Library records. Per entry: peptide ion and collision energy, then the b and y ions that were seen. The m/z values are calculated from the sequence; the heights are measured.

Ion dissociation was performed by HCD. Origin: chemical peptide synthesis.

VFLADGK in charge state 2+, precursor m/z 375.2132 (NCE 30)
147.113;281 "y_1"
204.134;777 "y_2"
247.144;274 "b_2"
319.161;562 "y_3"
390.198;593 "y_4"
503.282;1000 "y_5"
650.351;565 "y_6"

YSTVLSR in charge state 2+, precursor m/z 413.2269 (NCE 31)
175.119;170 "y_1"
237.655;69 "y_4^2+"
251.103;185 "b_2"
262.151;120 "y_2"
375.235;1000 "y_3"
474.303;551 "y_4"
575.351;816 "y_5"
662.383;692 "y_6"

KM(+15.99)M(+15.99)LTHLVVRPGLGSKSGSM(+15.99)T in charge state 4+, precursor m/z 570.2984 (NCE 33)
120.066;357 "y_1"
267.101;126 "y_2"
276.138;52 "b_2"
319.156;53 "b_5^2+"
354.133;33 "y_3"
387.685;559 "b_6^2+"
411.154;24 "y_4"
414.567;25 "b_10^3+"
423.173;37 "b_3"
444.228;191 "b_7^2+"
493.762;68 "b_8^2+"
498.186;35 "y_5"
502.277;63 "y_15^3+"
503.620;22 "b_13^3+"
519.250;34 "y_11^2+"
543.296;124 "b_9^2+"
547.963;248 "y_16^3+"
551.637;36 "b_15^3+"
581.645;36 "y_17^3+"
594.336;45 "b_16^3+"
597.301;72 "y_12^2+"
621.346;57 "b_10^2+"
623.346;31 "b_17^3+"
637.305;144 "b_5"
646.835;287 "y_13^2+"
668.352;84 "y_19^3+"
696.369;1000 "y_14^2+"
717.364;143 "y_20^3+"
752.911;512 "y_15^2+"
770.335;36 "y_8"
774.364;100 "b_6"
821.441;90 "y_16^2+"
1037.493;45 "y_11"

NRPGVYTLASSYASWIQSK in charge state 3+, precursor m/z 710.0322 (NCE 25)
147.113;264 "y_1"
234.145;276 "y_2"
362.203;201 "y_3"
394.706;216 "b_7^2+"
451.248;405 "b_8^2+"
475.287;292 "y_4"
486.767;718 "b_9^2+"
524.294;78 "b_5"
530.283;123 "b_10^2+"
614.304;80 "y_11^2+"
655.330;76 "b_12^2+"
661.367;292 "y_5"
687.357;161 "b_6"
734.365;102 "b_14^2+"
748.399;883 "y_6"
788.405;498 "b_7"
819.436;1000 "y_7"
901.489;380 "b_8"
972.526;406 "b_9"
982.499;537 "y_8"
1069.531;443 "y_9"
1156.563;532 "y_10"
1227.600;246 "y_11"